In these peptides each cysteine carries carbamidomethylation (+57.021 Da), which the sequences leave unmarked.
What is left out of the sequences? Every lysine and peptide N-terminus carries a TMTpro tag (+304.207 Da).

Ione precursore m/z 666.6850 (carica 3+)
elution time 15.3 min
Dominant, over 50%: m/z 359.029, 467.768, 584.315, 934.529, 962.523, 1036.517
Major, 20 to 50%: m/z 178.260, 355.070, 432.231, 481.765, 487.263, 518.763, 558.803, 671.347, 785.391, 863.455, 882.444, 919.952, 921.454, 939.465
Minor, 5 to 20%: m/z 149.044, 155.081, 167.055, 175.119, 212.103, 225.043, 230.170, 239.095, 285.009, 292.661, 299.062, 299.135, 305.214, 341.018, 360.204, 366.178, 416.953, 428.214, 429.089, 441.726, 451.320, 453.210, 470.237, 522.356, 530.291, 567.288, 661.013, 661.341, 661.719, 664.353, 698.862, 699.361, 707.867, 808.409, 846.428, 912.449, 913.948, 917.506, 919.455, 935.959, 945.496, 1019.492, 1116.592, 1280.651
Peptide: REESGVPGPNSPPTNR
Est. probability: 0.99
Modified residues: only the fixed ones
Precursor mass error: +4.0 ppm
Explained intensity: 66%
Cleavages seen: 10 of 15
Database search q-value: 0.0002
Protein: Equilibrative nucleoside transporter 1 (Slc29a1, Q9JIM1)
Residues: 263-278
Taxon: Mus musculus
Order not fixed by the main ion series: R1-E3, S4-G5, P13-N15
Fragment annotation: 934.529 = a6, 584.315 = y5, 1036.517 = y10, 962.523 = b6, 921.454 = y9-18, 518.763 = y10^2, 939.465 = y9, 481.765 = b6^2, 671.347 = y6, 558.803 = b8^2, 785.391 = y7, 432.231 = b5^2, 487.263 = y4, 882.444 = y8, 863.455 = b5, 175.119 = y1, 661.341 = precursor-17^3+i, 212.103 = int. PN, 846.428 = b5-17, 567.288 = y5-17, 664.353 = b10^2, 441.726 = y8^2, 1116.592 = b8, 945.496 = b6-17, 292.661 = y5^2, 707.867 = b11^2, 530.291 = b7^2, 661.013 = precursor-17^3, 155.081 = int. PG, 299.135 = int. PNS, 699.361 = b11-18^2+i, 470.237 = y9^2, 453.210 = int. PGPNS, 305.214 = intact tag, 1019.492 = y10-17, 366.178 = int. PGPN, 698.862 = b11-18^2, 360.204 = b3^2

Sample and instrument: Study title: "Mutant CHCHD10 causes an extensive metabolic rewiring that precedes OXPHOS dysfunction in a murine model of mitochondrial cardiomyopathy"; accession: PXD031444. The sample was sourced from Mus musculus. Recorded for this sample: material: heart. Protein digestion was performed with trypsin. Setup: Orbitrap Fusion Lumos, HCD.